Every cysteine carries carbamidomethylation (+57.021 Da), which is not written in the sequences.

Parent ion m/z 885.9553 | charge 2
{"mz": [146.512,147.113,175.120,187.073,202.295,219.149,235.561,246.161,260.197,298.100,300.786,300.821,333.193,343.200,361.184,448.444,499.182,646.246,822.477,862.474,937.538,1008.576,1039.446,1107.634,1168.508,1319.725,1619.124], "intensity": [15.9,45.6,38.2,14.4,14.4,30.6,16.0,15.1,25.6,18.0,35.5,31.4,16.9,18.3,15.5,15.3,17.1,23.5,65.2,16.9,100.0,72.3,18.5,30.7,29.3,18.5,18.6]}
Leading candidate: EGESNFVAPHGVSSIIK, probability 90%
Molecular formula: C78H123N21O26
Monoisotopic mass: 1769.8948 Da
Precursor mass error: +0.7 ppm
Bonds covered: 6 of 16
Precursor neutral mass: 1769.896 Da
Residues the ladder does not order: E1-G2, E3-F6, P9-I15
Fragment ions: y9 = 937.538, y10 = 1008.576, y8-H2O = 822.477, y1 = 147.113, y11 = 1107.634, y2 = 260.197, b6-H2O = 646.246, b3-H2O = 298.100, b5-H2O = 499.182, internal-NFV = 361.184, b2 = 187.073

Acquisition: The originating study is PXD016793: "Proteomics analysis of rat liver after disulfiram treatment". The sample was obtained from Rattus norvegicus. Experimental condition: strain: Sprague-Dawley; material: liver; treatment: disulfiram; dose: 100 mg/kg body weight; medium: standard diet; time: 12 weeks. Protein digestion was performed with trypsin. Acquired on Q Exactive with HCD.